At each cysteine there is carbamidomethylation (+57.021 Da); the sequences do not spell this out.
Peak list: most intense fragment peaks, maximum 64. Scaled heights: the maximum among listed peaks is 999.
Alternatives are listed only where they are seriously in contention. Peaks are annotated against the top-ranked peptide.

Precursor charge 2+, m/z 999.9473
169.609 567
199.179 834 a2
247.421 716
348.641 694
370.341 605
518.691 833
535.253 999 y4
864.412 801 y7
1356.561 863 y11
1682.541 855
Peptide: LIDEATTEM(ox)DSELCEVK (60%)
Measured neutral mass: 1997.880 Da

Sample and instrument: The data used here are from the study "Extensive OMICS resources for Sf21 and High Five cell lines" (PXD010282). Species in the dataset: Spodoptera frugiperda and Trichoplusia ni. Sample conditions: strain: High Five; material: cells; extract: tryptic peptides, high pH reversed-phase prefractionated; method: MaxQuant Andromeda peak list, HCD FTMS. Peptides were generated by digestion with trypsin. Fragment m/z values are singly charged equivalents where a charge could be assigned, and as recorded otherwise.